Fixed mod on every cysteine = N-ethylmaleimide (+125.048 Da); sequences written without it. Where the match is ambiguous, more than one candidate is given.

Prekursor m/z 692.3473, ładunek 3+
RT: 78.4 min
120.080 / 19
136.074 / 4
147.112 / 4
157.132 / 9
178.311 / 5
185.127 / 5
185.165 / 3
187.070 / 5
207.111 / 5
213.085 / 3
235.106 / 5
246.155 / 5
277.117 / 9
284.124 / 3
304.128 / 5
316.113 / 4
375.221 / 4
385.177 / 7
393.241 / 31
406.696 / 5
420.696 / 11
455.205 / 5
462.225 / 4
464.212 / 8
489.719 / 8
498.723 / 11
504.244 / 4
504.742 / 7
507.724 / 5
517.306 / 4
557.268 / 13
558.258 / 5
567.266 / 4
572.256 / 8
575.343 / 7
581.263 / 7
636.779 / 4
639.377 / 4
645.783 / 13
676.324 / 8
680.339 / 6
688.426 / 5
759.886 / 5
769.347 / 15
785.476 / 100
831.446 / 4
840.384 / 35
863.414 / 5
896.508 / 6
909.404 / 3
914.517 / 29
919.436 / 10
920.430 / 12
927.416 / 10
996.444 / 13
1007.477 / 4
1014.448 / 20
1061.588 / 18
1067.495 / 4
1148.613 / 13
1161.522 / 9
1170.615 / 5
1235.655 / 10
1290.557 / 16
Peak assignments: 785.476 y(7)+ | 840.384 b(8)+ | 393.241 y(7)++ | 914.517 y(8)+ | 1014.448 b(10)+ | 120.080 imm. F | 1061.588 y(9)+ | 1290.557 b(12)+ | 769.347 b(7)+ | 557.268 b(5)+ | 645.783 b(12)++ | 996.444 b(10)-H2O+ | 1148.613 y(10)+ | 498.723 b(10)-H2O++ | 420.696 b(8)++ | 927.416 b(9)+ | 1235.655 y(11)+ | 277.117 int FE | 1161.522 b(11)+ | 572.256 b(11)-H2O++ | 464.212 b(9)++ | 581.263 b(11)++ | 385.177 b(7)++ | 575.343 y(5)+ | 896.508 y(8)-H2O+ | 688.426 y(6)+ | 207.111 int SF-CO | 759.886 y(14)++ | 455.205 b(9)-H2O++ | 507.724 b(10)++ | 187.070 int N[Deamidated]A | 235.106 int SF | 375.221 y(3)+ | 147.112 y(1)+ | 636.779 b(12)-H2O++ | 909.404 b(9)-H2O+ | 284.124 int PN[Deamidated]A | 213.085 int PN[Deamidated]
Leading candidate: VGRDEPN[Deamidated]ASSFEPLSLLDK
Estimated confidence: firm
Modified residues: deamidation on N7 | Calculated monoisotopic mass: 2074.0219 Da | Precursor error: -0.9 ppm | Explained intensity: 78% | Bonds covered: 11 of 18 | Neutral mass: 2074.020 Da | Order not fixed by the main ion series: V1-E5, P6-N7, S15-L16, L17-D18

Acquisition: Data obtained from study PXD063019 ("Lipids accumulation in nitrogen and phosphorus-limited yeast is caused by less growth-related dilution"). The study's record names Yarrowia lipolytica and Rhodotorula toruloides. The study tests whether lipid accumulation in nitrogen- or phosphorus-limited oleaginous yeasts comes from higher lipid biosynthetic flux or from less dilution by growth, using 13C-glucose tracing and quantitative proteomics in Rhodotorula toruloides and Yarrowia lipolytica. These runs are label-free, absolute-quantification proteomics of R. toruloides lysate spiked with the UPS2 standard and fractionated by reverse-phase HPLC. Sample details: strain: IFO0880; material: cells; method: label-free data-dependent acquisition, Orbitrap Fusion Lumos. Proteins were digested with trypsin. Fragmentation technique: HCD.